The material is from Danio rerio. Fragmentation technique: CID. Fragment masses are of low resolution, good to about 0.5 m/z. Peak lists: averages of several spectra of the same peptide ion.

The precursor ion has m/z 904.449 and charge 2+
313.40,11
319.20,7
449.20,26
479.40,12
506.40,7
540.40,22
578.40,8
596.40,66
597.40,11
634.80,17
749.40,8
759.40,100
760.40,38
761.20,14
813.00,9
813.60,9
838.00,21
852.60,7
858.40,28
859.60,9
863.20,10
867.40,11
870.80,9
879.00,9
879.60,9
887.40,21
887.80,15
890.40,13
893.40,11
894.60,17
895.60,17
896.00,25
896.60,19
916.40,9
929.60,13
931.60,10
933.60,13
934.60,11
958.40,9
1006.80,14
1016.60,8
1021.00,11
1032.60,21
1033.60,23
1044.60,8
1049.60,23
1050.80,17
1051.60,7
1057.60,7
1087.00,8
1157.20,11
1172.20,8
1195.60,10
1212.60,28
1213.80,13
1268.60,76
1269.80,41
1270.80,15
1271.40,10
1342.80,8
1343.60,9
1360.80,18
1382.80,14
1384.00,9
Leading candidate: AIQLNPQNAVYFC[+57.0215]NR (confident, 99%)
Mods: carbamidomethylation on C13; Calculated monoisotopic mass: 1806.8835 Da; Matched intensity: 52%; Backbone bonds with an ion: 8 of 14
Interpreted peaks: y5 at 759.40; y10 at 1268.60; y4 at 596.40; y5 isotope at 760.40; y6 at 858.40; b11 at 1212.60; y3 at 449.20; b10 at 1049.60; b5 at 540.40; b10-NH3 at 1032.60; y10 2+ at 634.80; precursor-H2O 2+ at 895.60; y11 at 1382.80; b9-NH3 at 933.60; y7 at 929.60; b3 at 313.40; y4 isotope at 597.40; b11-NH3 at 1195.60; y6 isotope at 859.60; b8 at 879.60; y11 isotope at 1384.00; b12-NH3 at 1342.80